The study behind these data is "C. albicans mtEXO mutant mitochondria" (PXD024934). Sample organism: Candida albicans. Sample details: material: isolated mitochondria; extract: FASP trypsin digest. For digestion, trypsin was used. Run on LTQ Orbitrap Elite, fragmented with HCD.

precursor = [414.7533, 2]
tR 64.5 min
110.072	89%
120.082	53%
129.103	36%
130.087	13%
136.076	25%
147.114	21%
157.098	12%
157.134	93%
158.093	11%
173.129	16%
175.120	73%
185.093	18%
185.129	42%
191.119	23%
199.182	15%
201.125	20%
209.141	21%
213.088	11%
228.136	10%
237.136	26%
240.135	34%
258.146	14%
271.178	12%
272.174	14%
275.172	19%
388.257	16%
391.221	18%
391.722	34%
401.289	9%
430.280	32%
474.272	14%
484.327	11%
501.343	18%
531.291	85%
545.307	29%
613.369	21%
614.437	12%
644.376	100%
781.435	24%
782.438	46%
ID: ALLGGLER
ID confidence: very strong
Modifications: none; Monoisotopic mass: 827.4865 Da; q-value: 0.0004; Measured neutral mass: 827.492 Da
Interpreted peaks: 157.134 (a2); 158.093 (y1-NH3); 175.120 (y1); 185.129 (b2); 228.136 (int(LGG)); 474.272 (y4); 531.291 (y5); 644.376 (y6)